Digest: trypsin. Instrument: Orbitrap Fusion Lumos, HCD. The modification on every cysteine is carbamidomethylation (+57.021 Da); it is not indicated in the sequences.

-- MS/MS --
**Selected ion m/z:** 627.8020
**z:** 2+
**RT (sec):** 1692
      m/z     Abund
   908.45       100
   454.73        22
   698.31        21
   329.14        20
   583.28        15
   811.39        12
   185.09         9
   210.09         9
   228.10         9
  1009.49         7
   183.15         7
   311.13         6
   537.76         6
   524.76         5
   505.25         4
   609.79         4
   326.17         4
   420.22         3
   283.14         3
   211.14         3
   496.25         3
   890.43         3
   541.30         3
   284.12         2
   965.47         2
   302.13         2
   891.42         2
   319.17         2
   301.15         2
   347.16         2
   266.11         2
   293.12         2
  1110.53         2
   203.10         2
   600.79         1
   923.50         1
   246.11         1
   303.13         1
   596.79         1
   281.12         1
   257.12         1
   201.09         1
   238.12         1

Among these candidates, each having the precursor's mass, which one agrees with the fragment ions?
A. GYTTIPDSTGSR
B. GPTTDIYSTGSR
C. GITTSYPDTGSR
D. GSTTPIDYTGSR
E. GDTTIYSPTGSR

Answer: D, GSTTPIDYTGSR.

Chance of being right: 0.99
Assignments: int(PI-CO) = 183.15, int(TT-H2O) = 185.09, int(TT) = 203.10, int(PI) = 211.14, b3-H2O = 228.10, b3 = 246.11, y3 = 319.17, int(PID) = 326.17, b4-H2O = 329.14, b4 = 347.16, y4 = 420.22, y8²⁺ = 454.73, y9-H2O²⁺ = 496.25, y9²⁺ = 505.25, y5 = 583.28, y6 = 698.31, y7 = 811.39, y8-H2O = 890.43, y8-NH3 = 891.42, y8 = 908.45, y9 = 1009.49, y10 = 1110.53